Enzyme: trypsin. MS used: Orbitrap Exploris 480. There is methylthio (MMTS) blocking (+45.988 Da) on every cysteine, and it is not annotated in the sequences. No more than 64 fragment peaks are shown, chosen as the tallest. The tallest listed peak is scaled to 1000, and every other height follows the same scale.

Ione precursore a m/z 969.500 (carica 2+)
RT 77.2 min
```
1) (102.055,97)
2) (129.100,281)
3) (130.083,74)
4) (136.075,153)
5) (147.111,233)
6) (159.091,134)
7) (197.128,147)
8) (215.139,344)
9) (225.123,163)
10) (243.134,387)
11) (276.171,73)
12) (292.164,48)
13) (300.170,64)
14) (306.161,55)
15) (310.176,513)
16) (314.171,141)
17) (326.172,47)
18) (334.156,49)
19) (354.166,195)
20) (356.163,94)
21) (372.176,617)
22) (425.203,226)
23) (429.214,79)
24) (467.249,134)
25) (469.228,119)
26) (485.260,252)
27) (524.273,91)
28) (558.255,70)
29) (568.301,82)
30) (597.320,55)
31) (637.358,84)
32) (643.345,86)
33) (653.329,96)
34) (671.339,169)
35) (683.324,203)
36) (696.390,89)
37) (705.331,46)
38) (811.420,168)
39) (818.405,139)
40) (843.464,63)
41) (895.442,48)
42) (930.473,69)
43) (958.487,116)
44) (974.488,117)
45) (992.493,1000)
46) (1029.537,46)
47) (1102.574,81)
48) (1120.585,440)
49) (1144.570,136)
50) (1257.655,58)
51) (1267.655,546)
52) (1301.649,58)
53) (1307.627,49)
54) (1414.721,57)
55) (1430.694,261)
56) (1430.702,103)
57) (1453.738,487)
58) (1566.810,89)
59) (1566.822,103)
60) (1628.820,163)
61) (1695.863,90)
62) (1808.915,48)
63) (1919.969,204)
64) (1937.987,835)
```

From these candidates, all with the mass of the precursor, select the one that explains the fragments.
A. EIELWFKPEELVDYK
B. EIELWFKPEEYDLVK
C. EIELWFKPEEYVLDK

Option A.

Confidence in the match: firm, 99%
Ions assigned: 147.111 [y1]; 310.176 [y2]; 425.203 [y3]; 524.273 [y4]; 637.358 [y5]; 895.442 [y7]; 992.493 [y8]; 1120.585 [y9]; 1267.655 [y10]; 1453.738 [y11]; 1566.822 [y12]; 1695.863 [y13]; 243.134 [b2]; 372.176 [b3]; 485.260 [b4]; 671.339 [b5]; 818.405 [b6]; 1301.649 [b10]; 1414.721 [b11]; 1628.820 [b13]; 292.164 [y2-H2O]; 974.488 [y8-H2O]; 1102.574 [y9-H2O]; 225.123 [b2-H2O]; 354.166 [b3-H2O]; 467.249 [b4-H2O]; 653.329 [b5-H2O]; 102.055 [a1]; 215.139 [a2]; 643.345 [a5]; 1937.987 [prec]; 276.171 [int(FK)]; 300.170 [int(LW)]; 306.161 [int(WF-CO)]; 334.156 [int(WF)]; 429.214 [int(ELW)]; 469.228 [int(PEEL)]; 568.301 [int(PEELV)]; 683.324 [int(PEELVD)]; 136.075 [Y immonium]; 159.091 [W immonium]